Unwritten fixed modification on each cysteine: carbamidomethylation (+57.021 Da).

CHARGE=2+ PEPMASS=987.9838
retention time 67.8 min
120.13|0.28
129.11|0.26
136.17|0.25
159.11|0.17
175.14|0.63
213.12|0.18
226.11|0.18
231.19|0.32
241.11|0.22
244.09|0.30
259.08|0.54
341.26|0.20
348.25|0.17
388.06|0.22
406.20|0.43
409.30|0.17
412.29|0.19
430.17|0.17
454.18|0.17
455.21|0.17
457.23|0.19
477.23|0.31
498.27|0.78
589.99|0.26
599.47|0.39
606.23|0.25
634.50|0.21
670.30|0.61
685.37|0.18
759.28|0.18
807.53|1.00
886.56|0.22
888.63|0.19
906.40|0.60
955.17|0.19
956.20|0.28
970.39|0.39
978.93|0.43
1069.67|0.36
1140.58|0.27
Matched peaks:
mz,ion
175.14,y1
498.27,y4
599.47,y5
670.30,y6
807.53,y7
1069.67,y9
1140.58,y10
685.37,y12++
259.08,b2
406.20,b3
477.23,b4
606.23,b5
906.40,b8
888.63,y8-H2O
241.11,b2-H2O
388.06,b3-H2O
231.19,a2
978.93,precursor-H2O++
120.13,imm F
136.17,imm Y
Leading candidate: (ac)-SEFAENDAYVHATPLIR [strong]
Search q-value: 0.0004
Measured neutral mass: 1973.953 Da

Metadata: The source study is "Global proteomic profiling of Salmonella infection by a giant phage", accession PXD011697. Sampled organism(s): Salmonella phage SPN3US. Sample details: material: cells; medium: M9CA medium with glucose. The protein sample was treated with trypsin for digestion. Acquisition instrument: Orbitrap Fusion Lumos. Fragment tolerance: 0.5 m/z.